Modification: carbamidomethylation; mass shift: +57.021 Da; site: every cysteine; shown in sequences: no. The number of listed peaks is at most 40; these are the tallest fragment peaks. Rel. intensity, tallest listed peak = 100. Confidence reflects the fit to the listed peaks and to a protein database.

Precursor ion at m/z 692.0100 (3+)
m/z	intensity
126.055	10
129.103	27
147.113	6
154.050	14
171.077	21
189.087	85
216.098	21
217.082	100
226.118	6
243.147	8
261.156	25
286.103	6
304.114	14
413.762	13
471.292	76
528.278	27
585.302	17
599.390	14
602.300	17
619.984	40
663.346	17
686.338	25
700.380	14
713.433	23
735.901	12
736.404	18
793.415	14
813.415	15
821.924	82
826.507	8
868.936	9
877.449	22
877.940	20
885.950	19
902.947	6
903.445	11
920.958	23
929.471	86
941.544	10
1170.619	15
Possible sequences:
1) SESQGN(deam)ATKNDDLNKPINK | 90%
Error: +5.2 ppm; Intensity explained: 82%; From protein: Sister chromatid cohesion protein PDS5 homolog A (PDS5A, Q29RF7); Location: 1276-1294; Organism: Homo sapiens; Observed mass: 2073.008 Da; Order not fixed by the main ion series: S1-E2, T8-K9, N10-D11, P16-I17
Peak assignments: 129.103: y1-H2O | 147.113: y1 | 189.087: a2 | 216.098: int. SQ | 217.082: b2 | 243.147: y2-H2O | 261.156: y2 | 286.103: b3-H2O | 304.114: b3 | 413.762: y7(2+) | 471.292: y4 | 599.390: y5 | 619.984: y17(3+) | 686.338: precursor-NH3(3+) | 700.380: y12(2+) | 713.433: y6 | 735.901: y13(2+) | 736.404: y13(2+) 13C | 793.415: y14(2+) | 813.415: y15-NH3(2+) | 821.924: y15(2+) | 877.449: y16-NH3(2+) | 885.950: y16(2+) | 920.958: y17-NH3(2+) | 929.471: y17(2+) | 941.544: y8 | 1170.619: y10

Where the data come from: The material is from Homo sapiens. For digestion, trypsin was used. For these spectra the fragmentation method was HCD.